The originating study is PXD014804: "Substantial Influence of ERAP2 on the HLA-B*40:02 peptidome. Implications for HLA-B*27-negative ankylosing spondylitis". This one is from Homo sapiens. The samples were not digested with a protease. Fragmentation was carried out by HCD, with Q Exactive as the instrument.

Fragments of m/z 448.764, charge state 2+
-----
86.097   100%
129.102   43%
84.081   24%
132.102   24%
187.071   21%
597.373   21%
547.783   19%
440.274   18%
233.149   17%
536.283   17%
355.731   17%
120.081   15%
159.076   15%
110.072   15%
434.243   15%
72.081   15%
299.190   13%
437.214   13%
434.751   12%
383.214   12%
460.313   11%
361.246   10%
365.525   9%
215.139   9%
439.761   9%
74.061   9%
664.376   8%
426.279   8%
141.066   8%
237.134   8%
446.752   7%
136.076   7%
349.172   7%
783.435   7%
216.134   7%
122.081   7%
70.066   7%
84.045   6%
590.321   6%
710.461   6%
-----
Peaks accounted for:
132.10 y1 +L
233.15 y2 +T
361.25 y3 +K
460.31 y4 +V
597.37 y5 +H
299.19 y5^2+
710.46 y6 +I
355.73 y6^2+
187.07 b2 +GE
437.21 b4 +IH
536.28 b5 +V
664.38 b6 +K
383.21 b7^2+ +T
215.14 y2-18
159.08 a2
439.76 precursor-18^2+
237.13 int. HV
72.08 immonium V
74.06 immonium T
84.05 immonium E-18
84.08 immonium K-17
86.10 immonium L/I
110.07 immonium H
Ranking: {"GEIHVKTL": 0.99}
PTMs: none
Monoisotopic mass: 895.5127 Da
Residues the ladder does not order: G1-E2